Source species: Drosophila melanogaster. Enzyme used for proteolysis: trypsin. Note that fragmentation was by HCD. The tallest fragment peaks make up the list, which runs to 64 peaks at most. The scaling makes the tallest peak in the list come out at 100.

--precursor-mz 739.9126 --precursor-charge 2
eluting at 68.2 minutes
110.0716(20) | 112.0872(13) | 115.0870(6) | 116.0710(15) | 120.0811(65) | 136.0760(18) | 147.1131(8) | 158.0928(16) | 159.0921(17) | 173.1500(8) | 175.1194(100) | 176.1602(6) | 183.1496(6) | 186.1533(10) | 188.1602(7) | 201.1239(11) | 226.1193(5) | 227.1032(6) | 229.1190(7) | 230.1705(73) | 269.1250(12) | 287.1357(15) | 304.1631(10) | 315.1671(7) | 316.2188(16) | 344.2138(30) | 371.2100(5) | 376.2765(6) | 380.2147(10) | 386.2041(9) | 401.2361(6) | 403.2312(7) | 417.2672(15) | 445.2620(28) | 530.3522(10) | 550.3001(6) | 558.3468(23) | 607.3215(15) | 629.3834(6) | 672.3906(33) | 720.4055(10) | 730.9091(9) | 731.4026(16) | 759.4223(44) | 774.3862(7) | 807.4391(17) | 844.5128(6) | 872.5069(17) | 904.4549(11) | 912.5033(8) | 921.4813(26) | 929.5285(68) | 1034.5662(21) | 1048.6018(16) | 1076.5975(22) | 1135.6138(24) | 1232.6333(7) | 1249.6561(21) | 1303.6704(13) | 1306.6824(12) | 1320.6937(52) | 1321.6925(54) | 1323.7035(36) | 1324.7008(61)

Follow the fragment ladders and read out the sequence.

Precursor (2+) at m/z 739.9126: neutral mass 1477.811 Da.

y ions, from the C-terminus, starting at water plus a proton (19.018):
y1 175.1194: +156.1016 = R
y2 304.1631: +129.0437 = E
y3 403.2312: +99.0681 = V
y4 550.3001: +147.0689 = F
y5 607.3215: +57.0214 = G
y6 720.4055: +113.0840 = L/I
y7 807.4391: +87.0336 = S
y8 921.4813: +114.0422 = N
y9 1034.5662: +113.0849 = L/I
y10 1135.6138: +101.0476 = T
Last y ion to whole peptide (MH+): 343.20 = N with the terminal +229.16

b ions in order from the N-terminus, measured from a proton (1.007):
b1 344.2138: +343.2065 = N with the terminal +229.16
b2 445.2620: +101.0482 = T
b3 558.3468: +113.0848 = L/I
b4 672.3906: +114.0438 = N
b5 759.4223: +87.0317 = S
b6 872.5069: +113.0846 = L/I
b7 929.5285: +57.0216 = G
b8 1076.5975: +147.0690 = F
From the last b ion up to MH+ less water: 384.21 = a gap, not read here

Spectrum assigned to [+229.1629]-NTLNSLGFVER (calc. 1477.809 Da). The steps do not tell L from I, so the letters chosen there are not shown by the ladders.

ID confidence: very high, 99%
Interpreted peaks: {"175.12": "y1", "304.16": "y2", "403.23": "y3", "550.30": "y4", "607.32": "y5", "720.41": "y6", "807.44": "y7", "921.48": "y8", "1034.57": "y9", "1135.61": "y10", "344.21": "b1", "445.26": "b2", "558.35": "b3", "672.39": "b4", "759.42": "b5", "872.51": "b6", "929.53": "b7", "1076.60": "b8", "158.09": "y1-NH3", "287.14": "y2-NH3", "386.20": "y3-NH3", "904.45": "y8-NH3", "912.50": "b7-NH3", "316.22": "a1", "417.27": "a2", "530.35": "a3", "844.51": "a6", "1048.60": "a8", "730.91": "prec-H2O++", "731.40": "prec-NH3++", "201.12": "SL internal", "229.12": "VE internal", "315.17": "LNS internal", "112.09": "immonium R-NH3", "120.08": "immonium F", "230.17": "intact tag"}